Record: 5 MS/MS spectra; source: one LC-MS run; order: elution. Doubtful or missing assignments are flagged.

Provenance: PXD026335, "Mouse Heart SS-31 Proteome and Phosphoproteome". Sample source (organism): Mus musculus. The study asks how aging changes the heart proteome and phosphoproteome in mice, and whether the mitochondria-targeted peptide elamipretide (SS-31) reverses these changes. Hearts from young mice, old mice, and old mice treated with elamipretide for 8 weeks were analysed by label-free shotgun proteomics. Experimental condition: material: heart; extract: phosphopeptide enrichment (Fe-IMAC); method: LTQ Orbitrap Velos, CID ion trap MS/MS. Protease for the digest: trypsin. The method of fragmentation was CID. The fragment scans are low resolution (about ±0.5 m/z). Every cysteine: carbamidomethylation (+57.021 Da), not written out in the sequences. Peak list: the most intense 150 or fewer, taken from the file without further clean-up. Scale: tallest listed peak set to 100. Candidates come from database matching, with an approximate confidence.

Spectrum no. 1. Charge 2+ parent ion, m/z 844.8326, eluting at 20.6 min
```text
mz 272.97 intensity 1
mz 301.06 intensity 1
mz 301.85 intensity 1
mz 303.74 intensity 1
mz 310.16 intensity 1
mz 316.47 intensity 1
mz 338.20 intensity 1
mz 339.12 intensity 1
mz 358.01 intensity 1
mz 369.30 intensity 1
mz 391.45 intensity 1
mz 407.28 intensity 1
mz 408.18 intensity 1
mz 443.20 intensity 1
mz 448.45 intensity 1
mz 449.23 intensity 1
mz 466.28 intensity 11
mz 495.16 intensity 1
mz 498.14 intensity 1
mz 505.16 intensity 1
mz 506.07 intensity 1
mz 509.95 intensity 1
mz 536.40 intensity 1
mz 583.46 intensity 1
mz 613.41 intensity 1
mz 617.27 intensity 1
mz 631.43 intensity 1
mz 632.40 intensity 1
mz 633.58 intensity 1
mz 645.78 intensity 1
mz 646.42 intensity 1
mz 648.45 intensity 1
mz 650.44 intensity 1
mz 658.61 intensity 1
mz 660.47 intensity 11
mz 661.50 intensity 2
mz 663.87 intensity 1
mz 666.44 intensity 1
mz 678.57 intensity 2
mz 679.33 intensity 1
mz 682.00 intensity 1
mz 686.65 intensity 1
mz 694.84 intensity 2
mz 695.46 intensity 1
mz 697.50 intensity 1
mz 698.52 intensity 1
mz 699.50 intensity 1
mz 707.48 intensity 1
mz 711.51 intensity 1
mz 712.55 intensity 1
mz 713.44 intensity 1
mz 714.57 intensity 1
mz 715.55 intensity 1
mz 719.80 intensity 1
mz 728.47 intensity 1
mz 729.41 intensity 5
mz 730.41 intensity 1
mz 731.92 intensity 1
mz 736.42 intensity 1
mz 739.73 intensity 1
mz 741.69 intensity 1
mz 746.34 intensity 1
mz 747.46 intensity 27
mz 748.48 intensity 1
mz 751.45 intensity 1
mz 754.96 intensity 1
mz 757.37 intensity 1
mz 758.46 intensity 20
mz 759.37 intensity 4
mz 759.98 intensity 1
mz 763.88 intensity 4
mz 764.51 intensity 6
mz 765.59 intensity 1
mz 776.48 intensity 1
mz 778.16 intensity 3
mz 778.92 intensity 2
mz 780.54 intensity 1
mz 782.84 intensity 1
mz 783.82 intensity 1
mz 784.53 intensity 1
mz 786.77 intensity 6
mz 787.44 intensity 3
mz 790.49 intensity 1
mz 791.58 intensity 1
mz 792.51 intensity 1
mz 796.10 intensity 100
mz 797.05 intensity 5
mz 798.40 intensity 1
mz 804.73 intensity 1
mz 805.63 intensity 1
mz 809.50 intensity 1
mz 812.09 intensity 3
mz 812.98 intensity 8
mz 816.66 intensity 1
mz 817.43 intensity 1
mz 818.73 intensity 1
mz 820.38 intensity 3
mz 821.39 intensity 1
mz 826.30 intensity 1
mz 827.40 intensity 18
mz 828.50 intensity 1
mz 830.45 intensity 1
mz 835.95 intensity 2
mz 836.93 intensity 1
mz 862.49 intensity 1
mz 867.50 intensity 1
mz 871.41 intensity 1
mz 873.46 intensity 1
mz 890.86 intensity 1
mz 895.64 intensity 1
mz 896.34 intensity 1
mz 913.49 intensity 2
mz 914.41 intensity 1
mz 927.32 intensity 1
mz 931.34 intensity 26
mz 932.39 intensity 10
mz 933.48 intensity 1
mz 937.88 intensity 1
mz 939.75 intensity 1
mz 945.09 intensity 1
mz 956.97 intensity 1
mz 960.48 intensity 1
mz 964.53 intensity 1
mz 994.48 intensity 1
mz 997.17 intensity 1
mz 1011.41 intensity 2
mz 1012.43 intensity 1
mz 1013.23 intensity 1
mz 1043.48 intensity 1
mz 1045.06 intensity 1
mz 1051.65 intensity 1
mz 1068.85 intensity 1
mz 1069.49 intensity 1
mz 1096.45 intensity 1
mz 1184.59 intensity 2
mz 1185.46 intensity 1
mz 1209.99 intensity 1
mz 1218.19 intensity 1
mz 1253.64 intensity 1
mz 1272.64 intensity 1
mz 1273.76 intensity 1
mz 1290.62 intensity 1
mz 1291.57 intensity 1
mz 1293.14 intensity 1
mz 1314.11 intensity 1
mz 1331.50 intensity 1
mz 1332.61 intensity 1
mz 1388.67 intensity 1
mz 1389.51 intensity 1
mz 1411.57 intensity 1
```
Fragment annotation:
y6	758.46
b6	729.41
b8	931.34
b8++	466.28
b11	1184.59
y6-H3PO4	660.47
prec-H3PO4++	796.10
prec-H2O++	835.95
b6 isotope	730.41
y6 isotope	759.37
b8 isotope	932.39
b11 isotope	1185.46
Candidate: YHGHSM[+15.9949]SDPGVS[+79.9663]YR 0.90

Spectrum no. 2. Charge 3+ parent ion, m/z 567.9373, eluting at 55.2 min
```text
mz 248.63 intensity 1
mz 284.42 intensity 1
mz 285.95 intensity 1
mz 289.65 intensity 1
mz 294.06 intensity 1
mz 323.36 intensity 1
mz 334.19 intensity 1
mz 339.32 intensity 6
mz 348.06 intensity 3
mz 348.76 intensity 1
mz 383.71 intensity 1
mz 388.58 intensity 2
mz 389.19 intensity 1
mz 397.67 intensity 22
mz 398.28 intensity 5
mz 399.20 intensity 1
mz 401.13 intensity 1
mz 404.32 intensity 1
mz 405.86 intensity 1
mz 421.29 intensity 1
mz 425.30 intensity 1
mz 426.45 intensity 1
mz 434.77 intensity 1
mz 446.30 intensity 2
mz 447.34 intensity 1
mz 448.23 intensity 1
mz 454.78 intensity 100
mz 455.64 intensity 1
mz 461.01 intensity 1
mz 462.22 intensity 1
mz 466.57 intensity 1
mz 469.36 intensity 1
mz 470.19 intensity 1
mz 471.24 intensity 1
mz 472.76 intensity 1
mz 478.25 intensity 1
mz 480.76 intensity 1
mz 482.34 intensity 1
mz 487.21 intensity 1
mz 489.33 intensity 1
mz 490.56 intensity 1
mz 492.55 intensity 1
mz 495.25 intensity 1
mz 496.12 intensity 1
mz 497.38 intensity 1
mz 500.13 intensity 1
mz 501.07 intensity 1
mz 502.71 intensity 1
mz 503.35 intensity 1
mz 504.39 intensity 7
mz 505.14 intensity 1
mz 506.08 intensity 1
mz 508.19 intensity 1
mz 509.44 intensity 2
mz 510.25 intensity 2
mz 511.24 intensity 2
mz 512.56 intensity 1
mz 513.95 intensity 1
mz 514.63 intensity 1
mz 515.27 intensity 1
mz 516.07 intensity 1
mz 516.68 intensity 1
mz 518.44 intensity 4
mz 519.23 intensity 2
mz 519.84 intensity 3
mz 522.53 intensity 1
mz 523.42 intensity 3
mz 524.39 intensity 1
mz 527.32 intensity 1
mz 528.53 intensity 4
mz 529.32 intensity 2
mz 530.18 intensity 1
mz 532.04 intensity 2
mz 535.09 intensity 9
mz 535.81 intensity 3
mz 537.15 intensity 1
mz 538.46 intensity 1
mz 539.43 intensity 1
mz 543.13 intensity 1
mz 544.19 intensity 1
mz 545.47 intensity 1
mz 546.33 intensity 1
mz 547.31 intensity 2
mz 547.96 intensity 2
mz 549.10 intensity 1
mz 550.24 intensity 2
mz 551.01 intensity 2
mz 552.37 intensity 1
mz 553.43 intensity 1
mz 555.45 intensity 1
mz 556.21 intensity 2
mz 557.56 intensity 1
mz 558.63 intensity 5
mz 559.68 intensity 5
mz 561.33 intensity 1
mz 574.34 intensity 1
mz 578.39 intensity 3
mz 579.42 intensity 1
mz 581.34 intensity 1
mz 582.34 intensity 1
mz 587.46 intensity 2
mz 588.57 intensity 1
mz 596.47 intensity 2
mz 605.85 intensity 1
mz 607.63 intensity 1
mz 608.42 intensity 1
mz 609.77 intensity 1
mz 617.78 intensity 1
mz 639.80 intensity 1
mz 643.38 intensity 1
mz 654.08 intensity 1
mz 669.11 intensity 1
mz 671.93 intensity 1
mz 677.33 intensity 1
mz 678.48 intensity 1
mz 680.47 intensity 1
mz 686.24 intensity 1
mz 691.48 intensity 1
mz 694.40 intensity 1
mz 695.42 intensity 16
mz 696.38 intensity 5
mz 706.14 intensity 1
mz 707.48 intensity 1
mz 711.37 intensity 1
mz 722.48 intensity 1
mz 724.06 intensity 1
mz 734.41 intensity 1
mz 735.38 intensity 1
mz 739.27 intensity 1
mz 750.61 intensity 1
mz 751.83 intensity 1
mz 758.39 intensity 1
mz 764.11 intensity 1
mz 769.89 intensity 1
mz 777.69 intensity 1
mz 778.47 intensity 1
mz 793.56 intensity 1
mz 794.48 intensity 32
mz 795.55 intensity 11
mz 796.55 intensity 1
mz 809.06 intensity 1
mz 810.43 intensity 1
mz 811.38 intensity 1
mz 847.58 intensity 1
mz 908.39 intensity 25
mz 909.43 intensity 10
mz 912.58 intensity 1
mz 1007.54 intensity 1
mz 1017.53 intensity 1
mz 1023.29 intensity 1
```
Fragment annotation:
y8	908.39
y8++	454.78
y9++	504.39
b8	695.42
b9	794.48
b9++	397.67
b7-H2O	578.39
b8-H2O++	339.32
b7-H2O isotope	579.42
b8 isotope	696.38
b9 isotope	795.55
y8 isotope	909.43
Candidate: HLGGSGSVVPGS[+79.9663]PSLDR 0.70 / HLGGSGSVVPGSPS[+79.9663]LDR 0.20
These differ only in where the modification sits.

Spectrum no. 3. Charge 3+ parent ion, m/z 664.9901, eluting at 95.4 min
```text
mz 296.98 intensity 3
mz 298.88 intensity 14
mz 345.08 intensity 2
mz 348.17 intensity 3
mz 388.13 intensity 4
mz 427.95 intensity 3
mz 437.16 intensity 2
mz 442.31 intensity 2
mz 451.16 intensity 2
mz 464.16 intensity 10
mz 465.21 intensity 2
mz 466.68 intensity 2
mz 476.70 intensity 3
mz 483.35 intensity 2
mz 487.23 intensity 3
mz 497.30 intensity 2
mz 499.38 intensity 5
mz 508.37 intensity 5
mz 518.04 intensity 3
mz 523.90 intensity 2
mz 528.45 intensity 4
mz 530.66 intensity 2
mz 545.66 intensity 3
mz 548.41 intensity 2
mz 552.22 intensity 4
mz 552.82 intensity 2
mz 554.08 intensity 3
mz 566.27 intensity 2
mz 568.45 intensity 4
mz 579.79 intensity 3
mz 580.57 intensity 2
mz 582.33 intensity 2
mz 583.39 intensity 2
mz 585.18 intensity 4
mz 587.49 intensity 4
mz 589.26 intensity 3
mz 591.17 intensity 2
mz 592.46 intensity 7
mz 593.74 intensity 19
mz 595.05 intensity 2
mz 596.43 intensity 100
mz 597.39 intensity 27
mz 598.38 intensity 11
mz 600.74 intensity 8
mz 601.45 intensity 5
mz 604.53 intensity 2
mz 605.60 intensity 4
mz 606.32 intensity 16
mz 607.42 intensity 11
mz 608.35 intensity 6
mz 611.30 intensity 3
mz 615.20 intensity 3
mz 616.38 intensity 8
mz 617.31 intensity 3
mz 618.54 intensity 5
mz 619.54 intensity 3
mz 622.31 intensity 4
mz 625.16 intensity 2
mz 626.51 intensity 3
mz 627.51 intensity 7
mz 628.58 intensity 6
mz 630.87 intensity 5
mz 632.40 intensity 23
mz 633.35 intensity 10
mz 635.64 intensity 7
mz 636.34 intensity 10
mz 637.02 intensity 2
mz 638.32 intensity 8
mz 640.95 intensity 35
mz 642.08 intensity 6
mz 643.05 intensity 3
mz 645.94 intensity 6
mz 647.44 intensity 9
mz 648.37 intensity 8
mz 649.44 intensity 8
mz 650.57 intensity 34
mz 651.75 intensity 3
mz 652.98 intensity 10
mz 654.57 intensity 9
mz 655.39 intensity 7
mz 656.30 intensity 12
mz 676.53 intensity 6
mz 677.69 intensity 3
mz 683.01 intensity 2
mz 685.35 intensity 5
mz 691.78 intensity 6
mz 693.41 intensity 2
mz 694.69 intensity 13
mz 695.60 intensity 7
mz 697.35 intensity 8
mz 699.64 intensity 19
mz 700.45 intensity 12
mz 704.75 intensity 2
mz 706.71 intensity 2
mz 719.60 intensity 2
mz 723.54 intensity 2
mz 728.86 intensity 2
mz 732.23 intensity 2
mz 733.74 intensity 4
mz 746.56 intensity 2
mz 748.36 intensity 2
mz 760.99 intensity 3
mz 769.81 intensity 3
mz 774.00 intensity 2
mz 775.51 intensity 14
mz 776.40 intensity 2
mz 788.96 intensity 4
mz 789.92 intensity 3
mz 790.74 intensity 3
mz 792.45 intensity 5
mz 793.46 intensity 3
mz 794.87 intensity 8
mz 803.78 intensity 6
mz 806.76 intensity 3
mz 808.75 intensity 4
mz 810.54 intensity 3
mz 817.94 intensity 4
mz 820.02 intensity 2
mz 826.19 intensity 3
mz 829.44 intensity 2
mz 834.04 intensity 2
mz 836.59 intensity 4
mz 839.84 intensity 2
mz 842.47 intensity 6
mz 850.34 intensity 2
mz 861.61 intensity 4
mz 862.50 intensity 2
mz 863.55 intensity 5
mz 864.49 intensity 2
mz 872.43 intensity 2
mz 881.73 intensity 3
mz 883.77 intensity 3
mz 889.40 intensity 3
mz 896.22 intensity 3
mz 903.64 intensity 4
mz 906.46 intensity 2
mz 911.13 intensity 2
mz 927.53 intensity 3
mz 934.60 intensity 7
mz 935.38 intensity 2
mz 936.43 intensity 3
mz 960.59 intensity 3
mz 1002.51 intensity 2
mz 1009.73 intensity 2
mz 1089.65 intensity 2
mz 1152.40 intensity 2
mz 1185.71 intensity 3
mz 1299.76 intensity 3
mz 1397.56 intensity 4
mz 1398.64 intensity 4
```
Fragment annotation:
y4	499.38
y5	596.43
y5++	298.88
y12++	694.69
b6	606.32
b13	1397.56
b13++	699.64
b6-H3PO4	508.37
b12-H3PO4++	600.74
b12-H2O++	640.95
b13-H3PO4++	650.57
prec-H3PO4+++	632.40
y5 isotope	597.39
b13 isotope	1398.64
Candidate: AAS[+79.9663]PAKPSS[+79.9663]LDLVPNLPR 0.65 / AAS[+79.9663]PAKPS[+79.9663]SLDLVPNLPR 0.35
These differ only in where the modification sits.

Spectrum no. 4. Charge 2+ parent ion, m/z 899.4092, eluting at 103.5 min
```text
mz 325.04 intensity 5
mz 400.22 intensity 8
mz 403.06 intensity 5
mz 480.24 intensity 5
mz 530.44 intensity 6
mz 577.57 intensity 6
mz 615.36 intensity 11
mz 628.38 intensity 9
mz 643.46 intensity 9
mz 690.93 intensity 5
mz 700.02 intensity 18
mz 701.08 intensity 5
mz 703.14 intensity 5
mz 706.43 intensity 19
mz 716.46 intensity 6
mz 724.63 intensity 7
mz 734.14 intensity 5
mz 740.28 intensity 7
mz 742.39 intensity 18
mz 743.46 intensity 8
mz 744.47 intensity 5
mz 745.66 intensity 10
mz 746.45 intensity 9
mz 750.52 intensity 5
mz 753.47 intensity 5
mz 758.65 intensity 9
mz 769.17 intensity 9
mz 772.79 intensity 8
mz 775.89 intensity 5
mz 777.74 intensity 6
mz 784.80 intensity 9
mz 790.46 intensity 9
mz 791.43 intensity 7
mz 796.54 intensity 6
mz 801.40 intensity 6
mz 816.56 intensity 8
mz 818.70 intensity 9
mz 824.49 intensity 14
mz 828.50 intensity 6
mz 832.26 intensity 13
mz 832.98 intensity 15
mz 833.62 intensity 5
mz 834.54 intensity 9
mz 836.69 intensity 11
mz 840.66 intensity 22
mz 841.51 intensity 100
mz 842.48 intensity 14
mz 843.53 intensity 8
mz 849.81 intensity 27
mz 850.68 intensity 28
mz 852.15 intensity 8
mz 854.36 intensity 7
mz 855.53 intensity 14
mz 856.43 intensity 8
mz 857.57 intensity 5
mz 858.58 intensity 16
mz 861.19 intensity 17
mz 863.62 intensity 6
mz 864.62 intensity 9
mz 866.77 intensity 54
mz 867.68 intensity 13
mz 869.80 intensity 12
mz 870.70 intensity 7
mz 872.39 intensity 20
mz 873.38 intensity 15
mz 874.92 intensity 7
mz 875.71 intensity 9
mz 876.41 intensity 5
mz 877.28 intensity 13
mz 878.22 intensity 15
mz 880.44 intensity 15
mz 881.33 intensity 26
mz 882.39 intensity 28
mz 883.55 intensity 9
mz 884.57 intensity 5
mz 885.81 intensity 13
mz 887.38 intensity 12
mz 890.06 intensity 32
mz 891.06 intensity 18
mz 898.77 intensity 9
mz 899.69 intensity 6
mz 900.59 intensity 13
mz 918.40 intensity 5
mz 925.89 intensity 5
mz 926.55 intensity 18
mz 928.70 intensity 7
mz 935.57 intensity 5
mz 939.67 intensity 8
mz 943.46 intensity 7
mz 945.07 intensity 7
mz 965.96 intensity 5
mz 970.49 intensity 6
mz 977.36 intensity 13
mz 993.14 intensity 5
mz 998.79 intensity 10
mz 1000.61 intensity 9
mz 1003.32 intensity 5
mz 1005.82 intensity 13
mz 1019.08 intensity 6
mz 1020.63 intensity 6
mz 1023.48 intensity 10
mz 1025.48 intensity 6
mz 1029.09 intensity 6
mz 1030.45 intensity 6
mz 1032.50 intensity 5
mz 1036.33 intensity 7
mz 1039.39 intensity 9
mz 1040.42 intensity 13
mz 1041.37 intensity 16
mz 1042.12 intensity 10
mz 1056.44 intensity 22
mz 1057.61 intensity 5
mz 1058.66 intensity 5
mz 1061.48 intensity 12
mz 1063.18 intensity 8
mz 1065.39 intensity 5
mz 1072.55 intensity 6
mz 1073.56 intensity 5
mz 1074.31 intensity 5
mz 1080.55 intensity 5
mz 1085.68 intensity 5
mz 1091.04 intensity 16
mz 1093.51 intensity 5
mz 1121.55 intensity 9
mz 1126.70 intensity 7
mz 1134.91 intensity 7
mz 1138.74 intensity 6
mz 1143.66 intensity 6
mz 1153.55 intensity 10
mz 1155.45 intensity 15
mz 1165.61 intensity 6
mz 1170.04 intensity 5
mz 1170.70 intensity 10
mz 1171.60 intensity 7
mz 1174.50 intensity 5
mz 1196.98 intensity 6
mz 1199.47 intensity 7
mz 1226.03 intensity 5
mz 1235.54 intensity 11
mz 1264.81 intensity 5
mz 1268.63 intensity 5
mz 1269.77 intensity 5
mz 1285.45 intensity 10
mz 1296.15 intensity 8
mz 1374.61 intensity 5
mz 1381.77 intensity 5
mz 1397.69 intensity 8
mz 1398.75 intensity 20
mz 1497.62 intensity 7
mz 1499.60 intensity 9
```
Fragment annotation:
y3	400.22
y5	628.38
y6	742.39
y7	855.53
y8	926.55
y9	1040.42
y10	1155.45
y12	1397.69
b6	643.46
b8	872.39
b9	943.46
b10	1056.44
b12	1285.45
b13	1398.75
b14	1499.60
y8-H3PO4	828.50
y9-NH3	1023.48
b7-H2O	740.28
b8-H2O	854.36
b11-NH3	1153.55
b13-NH3	1381.77
a6	615.36
y11-H3PO4 or b11	1170.70
prec-H3PO4++	850.68
prec-H2O++	890.06
y6 isotope	743.46
y7 isotope	856.43
b8 isotope	873.38
Candidate: AISEELDNALNDITS[+79.9663]L 0.55 / AISEELDNALNDIT[+79.9663]SL 0.45
These differ only in where the modification sits.

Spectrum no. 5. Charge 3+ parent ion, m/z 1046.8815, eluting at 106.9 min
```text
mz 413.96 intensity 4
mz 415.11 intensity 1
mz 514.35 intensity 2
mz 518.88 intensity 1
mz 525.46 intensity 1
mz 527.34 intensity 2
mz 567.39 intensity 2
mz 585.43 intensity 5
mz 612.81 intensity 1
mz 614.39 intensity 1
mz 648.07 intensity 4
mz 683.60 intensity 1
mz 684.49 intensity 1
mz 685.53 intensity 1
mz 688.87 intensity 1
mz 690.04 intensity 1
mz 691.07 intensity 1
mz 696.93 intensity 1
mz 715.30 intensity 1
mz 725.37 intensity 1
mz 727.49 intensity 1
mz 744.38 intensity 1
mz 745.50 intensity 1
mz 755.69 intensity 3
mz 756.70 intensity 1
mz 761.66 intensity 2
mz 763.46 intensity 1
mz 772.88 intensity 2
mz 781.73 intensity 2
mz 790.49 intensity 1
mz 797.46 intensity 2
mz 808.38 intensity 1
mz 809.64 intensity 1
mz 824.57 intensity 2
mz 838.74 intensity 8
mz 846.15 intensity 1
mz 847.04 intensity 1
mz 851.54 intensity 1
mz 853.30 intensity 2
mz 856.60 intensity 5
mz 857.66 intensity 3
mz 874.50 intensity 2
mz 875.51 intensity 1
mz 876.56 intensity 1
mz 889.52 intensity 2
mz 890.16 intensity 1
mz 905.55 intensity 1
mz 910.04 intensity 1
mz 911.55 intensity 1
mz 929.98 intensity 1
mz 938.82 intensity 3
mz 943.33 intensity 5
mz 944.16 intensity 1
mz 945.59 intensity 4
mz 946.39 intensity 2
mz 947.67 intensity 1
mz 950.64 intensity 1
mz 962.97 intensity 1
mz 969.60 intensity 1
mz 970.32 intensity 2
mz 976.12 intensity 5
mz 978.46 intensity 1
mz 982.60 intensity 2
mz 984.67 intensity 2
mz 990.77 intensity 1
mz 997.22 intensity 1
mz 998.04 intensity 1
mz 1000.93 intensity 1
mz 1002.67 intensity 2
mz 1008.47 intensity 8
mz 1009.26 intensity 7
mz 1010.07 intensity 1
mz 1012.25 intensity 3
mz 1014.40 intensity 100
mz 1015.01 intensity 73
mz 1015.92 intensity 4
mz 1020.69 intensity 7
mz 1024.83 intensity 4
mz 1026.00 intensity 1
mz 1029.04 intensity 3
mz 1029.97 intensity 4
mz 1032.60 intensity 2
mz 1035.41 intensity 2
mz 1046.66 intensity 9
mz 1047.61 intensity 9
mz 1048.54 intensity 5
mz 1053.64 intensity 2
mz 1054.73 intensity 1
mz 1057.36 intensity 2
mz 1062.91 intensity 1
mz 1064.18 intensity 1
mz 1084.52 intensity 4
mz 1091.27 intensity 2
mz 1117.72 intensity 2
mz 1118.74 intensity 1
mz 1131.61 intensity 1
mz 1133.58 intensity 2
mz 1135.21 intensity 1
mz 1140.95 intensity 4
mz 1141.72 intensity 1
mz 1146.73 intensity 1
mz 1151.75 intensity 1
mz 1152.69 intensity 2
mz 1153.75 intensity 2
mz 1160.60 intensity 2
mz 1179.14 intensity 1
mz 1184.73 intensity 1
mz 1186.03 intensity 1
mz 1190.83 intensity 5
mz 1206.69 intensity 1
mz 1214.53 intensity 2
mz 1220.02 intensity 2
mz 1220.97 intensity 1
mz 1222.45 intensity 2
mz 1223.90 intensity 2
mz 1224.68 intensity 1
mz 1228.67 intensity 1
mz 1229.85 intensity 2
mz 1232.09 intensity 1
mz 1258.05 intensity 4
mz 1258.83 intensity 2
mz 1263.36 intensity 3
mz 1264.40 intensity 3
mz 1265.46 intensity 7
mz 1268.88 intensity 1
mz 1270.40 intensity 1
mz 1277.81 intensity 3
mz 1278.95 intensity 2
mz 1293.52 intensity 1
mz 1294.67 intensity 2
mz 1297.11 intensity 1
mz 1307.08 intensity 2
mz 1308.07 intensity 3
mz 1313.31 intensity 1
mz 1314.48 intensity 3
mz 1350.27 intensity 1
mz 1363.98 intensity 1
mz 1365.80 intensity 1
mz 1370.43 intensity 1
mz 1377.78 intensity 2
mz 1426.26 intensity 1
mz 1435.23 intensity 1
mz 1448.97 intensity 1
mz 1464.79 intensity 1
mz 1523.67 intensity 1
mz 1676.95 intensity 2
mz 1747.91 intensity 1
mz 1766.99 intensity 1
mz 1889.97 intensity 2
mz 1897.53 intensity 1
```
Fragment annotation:
y4	514.35
y5	585.43
y7	755.69
y8	856.60
y24++	1263.36
y25++	1307.08
b8	874.50
b25++	1277.81
y10-H3PO4	1053.64
y12-H3PO4	1223.90
y13-H3PO4++	648.07
y22-H3PO4++	1084.52
y23-H3PO4++	1140.95
y24-H3PO4++	1214.53
y25-H3PO4++	1258.05
y26-H3PO4++	1314.48
b21-H3PO4++	1029.04
prec-H3PO4+++	1014.40
y7 isotope	756.70
y8 isotope	857.66
b8 isotope	875.51
y10-H3PO4 isotope	1054.73
Candidate: [+42.0106]-GDQALSFLKDFLAGGIAAAVS[+79.9663]KTAVAPIER 0.95